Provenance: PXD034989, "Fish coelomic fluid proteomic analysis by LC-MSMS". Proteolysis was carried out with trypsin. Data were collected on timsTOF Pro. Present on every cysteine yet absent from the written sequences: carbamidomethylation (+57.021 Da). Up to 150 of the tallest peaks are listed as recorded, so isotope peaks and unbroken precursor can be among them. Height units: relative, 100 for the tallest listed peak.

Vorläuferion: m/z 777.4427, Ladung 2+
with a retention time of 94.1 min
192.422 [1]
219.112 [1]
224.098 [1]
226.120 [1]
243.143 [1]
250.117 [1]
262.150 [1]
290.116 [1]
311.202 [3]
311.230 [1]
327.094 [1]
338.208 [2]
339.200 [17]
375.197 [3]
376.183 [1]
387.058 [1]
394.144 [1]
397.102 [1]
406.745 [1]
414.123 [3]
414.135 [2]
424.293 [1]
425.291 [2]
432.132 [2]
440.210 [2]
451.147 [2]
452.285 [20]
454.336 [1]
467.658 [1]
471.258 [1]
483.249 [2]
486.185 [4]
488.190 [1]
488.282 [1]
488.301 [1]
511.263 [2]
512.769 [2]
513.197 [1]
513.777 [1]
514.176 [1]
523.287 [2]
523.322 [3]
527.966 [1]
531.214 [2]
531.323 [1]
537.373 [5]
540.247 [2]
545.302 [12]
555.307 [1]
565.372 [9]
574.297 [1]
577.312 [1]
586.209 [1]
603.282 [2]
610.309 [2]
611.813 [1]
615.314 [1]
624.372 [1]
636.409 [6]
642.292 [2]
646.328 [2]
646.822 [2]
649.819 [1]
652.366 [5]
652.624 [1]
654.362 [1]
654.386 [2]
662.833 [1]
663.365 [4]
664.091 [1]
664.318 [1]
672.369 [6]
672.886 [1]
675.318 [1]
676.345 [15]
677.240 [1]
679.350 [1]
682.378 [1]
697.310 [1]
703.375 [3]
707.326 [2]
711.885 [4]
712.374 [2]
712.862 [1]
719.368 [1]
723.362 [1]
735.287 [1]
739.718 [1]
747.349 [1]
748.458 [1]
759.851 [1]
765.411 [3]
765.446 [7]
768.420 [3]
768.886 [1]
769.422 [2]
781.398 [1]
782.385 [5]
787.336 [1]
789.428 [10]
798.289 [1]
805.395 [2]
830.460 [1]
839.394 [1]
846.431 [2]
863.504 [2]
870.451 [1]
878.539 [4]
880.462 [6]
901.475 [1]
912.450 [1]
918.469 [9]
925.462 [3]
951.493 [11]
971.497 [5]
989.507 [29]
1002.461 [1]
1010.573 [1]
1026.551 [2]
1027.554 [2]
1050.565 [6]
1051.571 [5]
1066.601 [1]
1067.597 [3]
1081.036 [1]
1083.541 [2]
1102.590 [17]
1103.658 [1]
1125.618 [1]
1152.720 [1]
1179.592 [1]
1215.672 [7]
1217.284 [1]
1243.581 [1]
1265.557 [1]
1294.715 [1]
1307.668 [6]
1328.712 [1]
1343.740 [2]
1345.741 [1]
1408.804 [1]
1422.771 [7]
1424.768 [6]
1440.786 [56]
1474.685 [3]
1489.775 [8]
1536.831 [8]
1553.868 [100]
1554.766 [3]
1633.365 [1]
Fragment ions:
375.197  y3
488.282  y4
545.302  y5
676.345  y6
789.428  y7
918.469  y8
989.507  y9
1102.590  y10
1215.672  y11
1343.740  y12
672.369  y12++
1440.786  y13
339.200  b3
452.285  b4
565.372  b5
636.409  b6
765.446  b7
878.539  b8
1066.601  b10
243.143  y2-H2O
471.258  y4-NH3
971.497  y9-H2O
663.365  y12-H2O++
1422.771  y13-H2O
711.885  y13-H2O++
712.374  y13-NH3++
311.202  a3
424.293  a4
537.373  a5
1553.868  parent
226.120  PQ internal
523.322  PQLIA internal
652.366  PQLIAE internal
Proposed sequence: IPQLIAEIMGLNNK, 99%
Modifications: none; Theoretical neutral mass: 1552.8647 Da; Matched intensity: 63%; Backbone bonds with an ion: 11 of 13; Precursor neutral mass: 1552.871 Da